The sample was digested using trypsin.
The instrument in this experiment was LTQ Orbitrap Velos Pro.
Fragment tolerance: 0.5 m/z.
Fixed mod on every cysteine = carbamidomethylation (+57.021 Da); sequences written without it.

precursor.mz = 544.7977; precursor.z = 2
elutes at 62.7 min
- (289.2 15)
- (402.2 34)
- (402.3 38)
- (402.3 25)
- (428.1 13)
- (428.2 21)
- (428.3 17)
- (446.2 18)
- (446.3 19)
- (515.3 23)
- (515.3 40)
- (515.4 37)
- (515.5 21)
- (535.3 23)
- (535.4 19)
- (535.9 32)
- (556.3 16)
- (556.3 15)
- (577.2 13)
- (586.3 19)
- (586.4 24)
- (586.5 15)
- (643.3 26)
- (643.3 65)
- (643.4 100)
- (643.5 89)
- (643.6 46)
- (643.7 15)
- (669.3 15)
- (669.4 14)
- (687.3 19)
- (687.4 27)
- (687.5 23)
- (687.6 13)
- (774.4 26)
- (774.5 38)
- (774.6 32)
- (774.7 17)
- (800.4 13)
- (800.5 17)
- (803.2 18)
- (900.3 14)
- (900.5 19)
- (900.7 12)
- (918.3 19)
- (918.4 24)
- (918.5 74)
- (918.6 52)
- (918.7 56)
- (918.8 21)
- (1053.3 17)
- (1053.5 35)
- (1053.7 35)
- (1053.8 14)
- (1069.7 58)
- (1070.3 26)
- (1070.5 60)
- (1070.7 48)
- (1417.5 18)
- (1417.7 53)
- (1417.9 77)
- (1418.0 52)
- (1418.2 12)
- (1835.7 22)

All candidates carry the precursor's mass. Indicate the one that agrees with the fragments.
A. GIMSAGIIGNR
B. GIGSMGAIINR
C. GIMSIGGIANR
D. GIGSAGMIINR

Answer: B
Matched fragment ions of the b and y series: 3 for A, 10 for B, 3 for C and 7 for D.

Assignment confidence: high
Ion assignments: 289.2 [y2], 402.3 [y3], 515.3 [y4], 586.4 [y5], 643.4 [y6], 774.5 [y7], 918.5 [y9], 446.3 [b5], 687.4 [b8], 800.5 [b9], 900.5 [y9-H2O], 428.2 [b5-H2O], 556.3 [b7-H2O], 669.3 [b8-H2O], 535.9 [p-H2O(2+)]